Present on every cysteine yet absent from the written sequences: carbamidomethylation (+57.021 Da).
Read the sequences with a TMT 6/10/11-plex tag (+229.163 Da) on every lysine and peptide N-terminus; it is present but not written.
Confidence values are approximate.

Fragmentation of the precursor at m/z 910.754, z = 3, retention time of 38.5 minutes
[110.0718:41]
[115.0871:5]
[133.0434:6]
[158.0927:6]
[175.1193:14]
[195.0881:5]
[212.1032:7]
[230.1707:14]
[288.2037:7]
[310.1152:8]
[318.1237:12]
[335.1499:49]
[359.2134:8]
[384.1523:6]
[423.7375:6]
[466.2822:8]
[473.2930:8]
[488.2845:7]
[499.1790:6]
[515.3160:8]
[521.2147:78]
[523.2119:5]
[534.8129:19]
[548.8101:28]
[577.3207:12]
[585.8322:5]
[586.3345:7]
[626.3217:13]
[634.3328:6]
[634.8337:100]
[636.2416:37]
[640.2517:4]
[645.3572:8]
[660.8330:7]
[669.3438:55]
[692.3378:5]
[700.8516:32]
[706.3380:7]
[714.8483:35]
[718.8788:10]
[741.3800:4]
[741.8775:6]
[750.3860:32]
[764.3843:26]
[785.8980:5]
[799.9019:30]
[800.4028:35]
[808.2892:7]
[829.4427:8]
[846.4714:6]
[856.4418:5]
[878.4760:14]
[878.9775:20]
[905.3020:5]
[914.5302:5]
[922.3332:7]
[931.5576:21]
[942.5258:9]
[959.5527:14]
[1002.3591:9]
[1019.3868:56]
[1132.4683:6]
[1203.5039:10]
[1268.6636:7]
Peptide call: ERFPSLHGDCVALPNGDDGECR (prob. 0.90)
Formula: C110[13C]4H177N34[15N]O39S2; Intensity explained: 74%; Backbone bonds with an ion: 17 of 21; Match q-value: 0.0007; Protein: Kininogen-1 (Kng1, O08677); Protein positions: 208-229; Taxon: Mus musculus; Measured neutral mass: 2729.240 Da; Order taken from the database: F3-S5, G16-D17, G19-E20
Peak annotations:
110.0718 → imm H
133.0434 → imm C(cam)
158.0927 → y1-NH3
175.1193 → y1
195.0881 → int HG
212.1032 → int PN
230.1707 → tag ion
310.1152 → int HGD
318.1237 → y2-NH3
335.1499 → y2
359.2134 → b1
384.1523 → int PNGD
423.7375 → b5 2+
499.1790 → int PNGDD
515.3160 → b2
521.2147 → y4
548.8101 → b7 2+
577.3207 → b8 2+
626.3217 → b9-NH3 2+
634.8337 → b9 2+
636.2416 → y5
645.3572 → b3-NH3
706.3380 → b10-NH3 2+
714.8483 → b10 2+
764.3843 → b11 2+
799.9019 → b12 2+
800.4028 → b12 2+ isotope
808.2892 → y7
829.4427 → b5-NH3
846.4714 → b5
856.4418 → b13 2+
905.3020 → y8-NH3
922.3332 → y8
931.5576 → a6
942.5258 → b6-NH3
959.5527 → b6
1002.3591 → y9-NH3
1019.3868 → y9
1132.4683 → y10
1203.5039 → y11
1268.6636 → b9

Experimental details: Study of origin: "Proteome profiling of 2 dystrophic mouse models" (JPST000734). Species sampled: Mus musculus. The protease here was trypsin. Note that the data were acquired on Q Exactive with HCD fragmentation.